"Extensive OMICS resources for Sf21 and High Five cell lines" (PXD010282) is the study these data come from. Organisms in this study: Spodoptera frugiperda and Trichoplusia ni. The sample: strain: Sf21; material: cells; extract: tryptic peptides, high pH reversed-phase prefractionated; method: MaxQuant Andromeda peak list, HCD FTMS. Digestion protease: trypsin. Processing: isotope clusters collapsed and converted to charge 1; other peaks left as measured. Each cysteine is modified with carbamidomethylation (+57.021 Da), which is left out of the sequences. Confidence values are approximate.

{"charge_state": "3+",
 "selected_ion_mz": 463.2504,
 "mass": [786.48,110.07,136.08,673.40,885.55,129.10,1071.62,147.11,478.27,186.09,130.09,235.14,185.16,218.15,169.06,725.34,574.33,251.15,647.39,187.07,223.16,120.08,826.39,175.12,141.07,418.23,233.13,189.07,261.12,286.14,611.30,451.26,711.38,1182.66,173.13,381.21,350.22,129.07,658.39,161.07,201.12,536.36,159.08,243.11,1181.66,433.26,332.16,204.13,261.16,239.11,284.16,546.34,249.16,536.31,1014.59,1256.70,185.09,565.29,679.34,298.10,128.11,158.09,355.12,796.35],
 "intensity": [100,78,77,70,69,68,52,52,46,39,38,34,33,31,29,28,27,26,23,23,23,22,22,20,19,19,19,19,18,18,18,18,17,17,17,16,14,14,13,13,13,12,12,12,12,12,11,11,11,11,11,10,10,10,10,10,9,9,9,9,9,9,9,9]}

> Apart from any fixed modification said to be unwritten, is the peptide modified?
No, none.

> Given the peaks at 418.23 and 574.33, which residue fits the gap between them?
Spacing 156.10 -> arginine (R), residue mass 156.10.

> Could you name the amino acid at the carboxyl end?
The residue is lysine (K).

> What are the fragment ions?
147.11 = y1, 418.23 = y4, 574.33 = y5, 673.40 = y6, 786.48 = y7, 885.55 = y8, 1014.59 = y9, 1071.62 = y10, 536.31 = y10^2, 1256.70 = y12, 189.07 = b2, 129.10 = y1-18, 130.09 = y1-17, 1181.66 = y11-18, 1182.66 = y11-17, 161.07 = a2, 243.11 = GQG internal, 286.14 = GEV internal

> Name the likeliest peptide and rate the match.
MGQGEVIVRPSSK
Match confidence: high

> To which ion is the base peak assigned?
m/z 786.48: y7, the last 7 residues (IVRPSSK), charge 1+.